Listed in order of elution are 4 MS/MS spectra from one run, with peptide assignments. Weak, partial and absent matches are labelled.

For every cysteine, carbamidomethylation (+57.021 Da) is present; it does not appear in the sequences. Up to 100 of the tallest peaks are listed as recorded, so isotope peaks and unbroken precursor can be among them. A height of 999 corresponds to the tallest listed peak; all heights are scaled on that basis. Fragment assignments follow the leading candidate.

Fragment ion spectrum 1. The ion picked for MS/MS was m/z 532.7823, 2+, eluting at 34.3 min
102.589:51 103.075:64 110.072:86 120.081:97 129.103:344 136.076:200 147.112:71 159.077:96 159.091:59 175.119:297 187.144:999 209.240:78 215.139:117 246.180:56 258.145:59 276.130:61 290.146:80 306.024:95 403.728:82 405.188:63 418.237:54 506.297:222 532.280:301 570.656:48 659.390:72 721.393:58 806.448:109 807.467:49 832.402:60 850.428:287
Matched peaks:
  147.112 y1
  246.180 y2
  506.297 y4
  721.393 y6
  850.428 y7
  215.139 b2
  129.103 y1-H2O
  187.144 a2
  136.076 immonium Y
Peptide candidates:
  TLETNPYVK	leaning, 75%
Neutral mass: 1063.550 Da

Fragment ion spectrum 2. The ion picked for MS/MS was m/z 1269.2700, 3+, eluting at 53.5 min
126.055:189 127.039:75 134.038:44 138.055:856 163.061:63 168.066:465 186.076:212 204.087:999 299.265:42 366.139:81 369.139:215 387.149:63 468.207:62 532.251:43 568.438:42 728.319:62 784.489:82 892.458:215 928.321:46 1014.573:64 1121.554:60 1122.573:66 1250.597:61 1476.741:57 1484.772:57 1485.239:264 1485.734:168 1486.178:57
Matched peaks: -
Peptide candidates: unidentified
Neutral mass: 3804.788 Da

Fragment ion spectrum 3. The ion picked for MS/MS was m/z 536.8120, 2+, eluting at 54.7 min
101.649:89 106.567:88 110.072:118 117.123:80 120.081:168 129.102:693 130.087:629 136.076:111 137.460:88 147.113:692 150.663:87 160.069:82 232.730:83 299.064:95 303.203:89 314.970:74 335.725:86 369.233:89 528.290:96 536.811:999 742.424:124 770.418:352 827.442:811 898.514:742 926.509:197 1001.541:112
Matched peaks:
  147.113 y1
  303.203 y3
  528.290 b4
  770.418 b6
  827.442 b7
  926.509 b8
  129.102 y1-H2O
  130.087 y1-NH3
  742.424 a6
  898.514 a8
  536.811 precursor^2
  120.081 immonium F
Peptide candidates:
  [-17.0265]-QLFRIEGVK	leaning, 80%
Neutral mass: 1071.609 Da

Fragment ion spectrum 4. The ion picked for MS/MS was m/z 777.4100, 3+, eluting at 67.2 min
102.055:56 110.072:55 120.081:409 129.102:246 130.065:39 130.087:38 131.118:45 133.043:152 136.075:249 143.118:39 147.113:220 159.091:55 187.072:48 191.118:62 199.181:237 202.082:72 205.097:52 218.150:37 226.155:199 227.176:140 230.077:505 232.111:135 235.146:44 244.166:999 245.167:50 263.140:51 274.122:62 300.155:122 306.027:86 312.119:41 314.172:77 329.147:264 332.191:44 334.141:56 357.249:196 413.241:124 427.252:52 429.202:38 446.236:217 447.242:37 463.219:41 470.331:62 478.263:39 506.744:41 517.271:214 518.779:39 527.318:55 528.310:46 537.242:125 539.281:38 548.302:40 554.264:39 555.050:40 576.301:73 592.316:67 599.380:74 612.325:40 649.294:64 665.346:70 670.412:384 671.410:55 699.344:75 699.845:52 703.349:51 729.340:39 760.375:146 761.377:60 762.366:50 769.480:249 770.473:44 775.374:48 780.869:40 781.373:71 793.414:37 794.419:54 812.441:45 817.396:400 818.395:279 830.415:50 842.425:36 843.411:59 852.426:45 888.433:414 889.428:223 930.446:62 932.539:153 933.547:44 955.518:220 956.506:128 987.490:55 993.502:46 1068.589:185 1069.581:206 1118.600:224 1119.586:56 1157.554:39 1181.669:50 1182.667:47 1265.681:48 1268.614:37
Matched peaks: -
Peptide candidates: no peptide assigned
Neutral mass: 2329.208 Da
Several fragments fit a peptide of similar m/z: LLGEEKVDAILCVAGGWAGGNAK (3+), giving y1 147.113, y2 218.150, b2 227.176, y3 332.191, b4 413.241, y5 446.236, y6 517.271, y7 703.349, y8 760.375, y9 817.396, y10 888.433, b10 1068.589

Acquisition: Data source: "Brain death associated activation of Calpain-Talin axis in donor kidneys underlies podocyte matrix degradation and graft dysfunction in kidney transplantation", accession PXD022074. In terms of species, the sample is from Homo sapiens. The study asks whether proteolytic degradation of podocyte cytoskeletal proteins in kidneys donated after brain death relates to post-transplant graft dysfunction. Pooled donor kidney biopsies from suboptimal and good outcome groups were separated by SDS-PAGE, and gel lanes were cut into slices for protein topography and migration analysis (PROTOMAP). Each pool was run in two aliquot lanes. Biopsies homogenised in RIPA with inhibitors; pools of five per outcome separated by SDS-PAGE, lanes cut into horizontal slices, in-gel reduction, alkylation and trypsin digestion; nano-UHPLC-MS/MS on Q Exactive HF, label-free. Conditions of this sample: run type: fraction series; material: kidney cortex biopsy, pooled; fraction: gel slice 19. Proteins were digested with trypsin. Mass spectrometer: Q Exactive HF.